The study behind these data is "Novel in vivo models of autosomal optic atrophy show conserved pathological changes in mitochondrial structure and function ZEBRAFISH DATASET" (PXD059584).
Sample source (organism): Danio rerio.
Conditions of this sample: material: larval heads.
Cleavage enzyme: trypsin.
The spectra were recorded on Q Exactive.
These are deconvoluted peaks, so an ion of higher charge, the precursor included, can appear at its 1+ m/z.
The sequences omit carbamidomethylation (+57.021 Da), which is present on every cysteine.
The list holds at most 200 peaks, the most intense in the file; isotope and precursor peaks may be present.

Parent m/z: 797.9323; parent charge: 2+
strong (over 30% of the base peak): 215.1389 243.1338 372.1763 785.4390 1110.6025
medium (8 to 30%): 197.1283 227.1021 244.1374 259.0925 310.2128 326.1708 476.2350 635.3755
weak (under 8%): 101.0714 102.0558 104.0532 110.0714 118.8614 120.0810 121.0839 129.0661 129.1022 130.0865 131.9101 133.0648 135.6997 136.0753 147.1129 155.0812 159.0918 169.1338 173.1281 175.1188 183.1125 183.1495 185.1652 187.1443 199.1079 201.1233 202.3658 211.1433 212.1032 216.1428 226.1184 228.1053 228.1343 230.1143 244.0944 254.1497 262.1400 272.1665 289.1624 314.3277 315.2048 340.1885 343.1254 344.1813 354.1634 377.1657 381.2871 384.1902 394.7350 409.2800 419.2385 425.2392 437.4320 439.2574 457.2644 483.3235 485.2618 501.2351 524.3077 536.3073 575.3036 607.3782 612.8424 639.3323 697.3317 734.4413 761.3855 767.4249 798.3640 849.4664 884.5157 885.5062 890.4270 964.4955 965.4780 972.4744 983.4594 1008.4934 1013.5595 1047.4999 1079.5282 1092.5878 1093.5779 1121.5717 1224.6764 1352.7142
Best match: IEEIPEVPLVVDDK
P(correct): 99%
Elemental formula: C72H119N15O25
Bonds covered: 11 of 13
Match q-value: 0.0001
Species: Danio rerio
Annotation:
E immonium 102.0558
y1-H2O+ 129.1022
y1-NH3+ 130.0865
y1+ 147.1129
VP-CO internal 169.1338
IP-CO internal 183.1495
VP internal 197.1283
PE-CO internal 199.1079
IP internal 211.1433
a2+ 215.1389
a2+ M+1 216.1428
PE internal 227.1021
PE internal M+1 228.1053
b2+ 243.1338
b2+ M+1 244.1374
EE internal 259.0925
y2+ 262.1400
VPL internal 310.2128
PEV internal 326.1708
EIP internal 340.1885
a3+ 344.1813
b3-H2O+ 354.1634
b3+ 372.1763
y3+ 377.1657
VPLV internal 409.2800
IPEV internal 439.2574
a4+ 457.2644
y4+ 476.2350
b4+ 485.2618
PLVVD internal 524.3077
PEVPL internal 536.3073
y5+ 575.3036
PEVPLV internal 635.3755
PLVVDD internal 639.3323
y7-H2O+ 767.4249
y7+ 785.4390
y8+ 884.5157
y9+ 1013.5595
y10-H2O+ 1092.5878
y10-NH3+ 1093.5779
y10+ 1110.6025